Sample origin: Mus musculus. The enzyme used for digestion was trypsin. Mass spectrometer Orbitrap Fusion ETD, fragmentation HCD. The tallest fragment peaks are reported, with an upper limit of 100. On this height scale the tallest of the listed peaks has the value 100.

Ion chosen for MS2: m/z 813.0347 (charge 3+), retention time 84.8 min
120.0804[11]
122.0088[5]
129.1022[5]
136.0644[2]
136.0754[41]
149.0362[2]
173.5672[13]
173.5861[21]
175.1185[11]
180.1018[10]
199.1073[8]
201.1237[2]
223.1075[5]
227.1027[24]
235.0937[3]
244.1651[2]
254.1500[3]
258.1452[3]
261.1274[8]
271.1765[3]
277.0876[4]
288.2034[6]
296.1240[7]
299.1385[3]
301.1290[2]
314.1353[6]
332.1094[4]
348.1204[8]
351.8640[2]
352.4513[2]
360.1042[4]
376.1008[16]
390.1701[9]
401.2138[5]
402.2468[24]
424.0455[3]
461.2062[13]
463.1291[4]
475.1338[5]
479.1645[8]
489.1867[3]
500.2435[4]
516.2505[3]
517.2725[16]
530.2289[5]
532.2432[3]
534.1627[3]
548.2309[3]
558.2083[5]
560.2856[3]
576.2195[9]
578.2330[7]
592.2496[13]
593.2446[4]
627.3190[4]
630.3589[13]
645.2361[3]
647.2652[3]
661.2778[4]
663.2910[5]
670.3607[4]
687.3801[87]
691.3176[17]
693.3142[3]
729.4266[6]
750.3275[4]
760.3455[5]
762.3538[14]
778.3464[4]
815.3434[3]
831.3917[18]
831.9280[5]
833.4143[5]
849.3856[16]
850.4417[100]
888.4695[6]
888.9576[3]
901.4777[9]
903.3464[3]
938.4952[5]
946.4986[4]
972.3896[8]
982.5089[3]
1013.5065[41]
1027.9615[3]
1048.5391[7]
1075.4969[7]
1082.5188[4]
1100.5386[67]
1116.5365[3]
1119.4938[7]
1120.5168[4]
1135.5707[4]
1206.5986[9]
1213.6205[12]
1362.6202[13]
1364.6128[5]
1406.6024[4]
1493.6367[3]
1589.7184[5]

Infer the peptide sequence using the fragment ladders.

In neutral form, the 3+ precursor at m/z 813.0347 has a mass of 2436.082 Da.

y ladder (C-terminus first), start = water + proton (19.018):
y1 175.1185: +156.1007 = R
y2 288.2034: +113.0849 = L/I
y3 402.2468: +114.0434 = N
y4 517.2725: +115.0257 = D
y5 630.3589: +113.0864 = L/I
y6 687.3801: +57.0212 = G
y7 850.4417: +163.0616 = Y
y8 1013.5065: +163.0648 = Y
y9 1100.5386: +87.0321 = S
y10 1213.6205: +113.0819 = L/I
y11 1362.6202: +148.9997 = C(+45.99)
Step from the final y ion to the whole peptide (MH+): 1074.47 = a gap, not read here

The b ladder begins at 1.007 (a proton) and is read from the N-terminus:
b2 261.1274: +260.1201 = a gap (could be L/I + M(+15.99), or P + Y, in either order)
b3 390.1701: +129.0427 = E
b4 461.2062: +71.0361 = A
b5 592.2496: +131.0434 = M
b6 691.3176: +99.0680 = V
b7 762.3538: +71.0362 = A
b8 849.3856: +87.0318 = S

b 849.3856 plus y 1362.6202 differs from the neutral mass plus two protons by 226.09 = a gap (could be E + P, in either order)

The steps fix (260.1201 Da)EAMVAS(226.09 Da)C[+45.9877]LSYYGLDNLR, where a mass stands for residues that they leave open. Any L could be I.

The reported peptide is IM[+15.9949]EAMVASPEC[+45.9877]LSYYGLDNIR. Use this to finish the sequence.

IM[+15.9949] weighs 260.119, for the gap of 260.1201.
PE weighs 226.095, for the gap of 226.09.
Calculated mass 2436.083 Da; observed 2436.082 Da.

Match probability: 99%
Peak identities: {"136.0754": "Y immonium", "175.1185": "y1", "199.1073": "internal PE-CO", "201.1237": "internal LS", "227.1027": "internal PE", "258.1452": "internal VAS", "261.1274": "b2", "271.1765": "y2-NH3", "277.0876": "internal M[+15.9949]E", "288.2034": "y2", "296.1240": "internal SPE-H2O", "314.1353": "internal SPE", "348.1204": "internal M[+15.9949]EA", "376.1008": "internal PEC[+45.9877]", "390.1701": "b3", "402.2468": "y3", "461.2062": "b4", "463.1291": "internal SPEC[+45.9877]", "479.1645": "internal M[+15.9949]EAM", "489.1867": "internal PEC[+45.9877]L", "500.2435": "y4-NH3", "517.2725": "y4", "576.2195": "internal PEC[+45.9877]LS", "592.2496": "b5", "627.3190": "b6-CH4SO", "630.3589": "y5", "687.3801": "y6", "691.3176": "b6", "762.3538": "b7", "833.4143": "y7-NH3", "849.3856": "b8", "850.4417": "y7", "1013.5065": "y8", "1082.5188": "y9-H2O", "1100.5386": "y9", "1213.6205": "y10", "1362.6202": "y11"}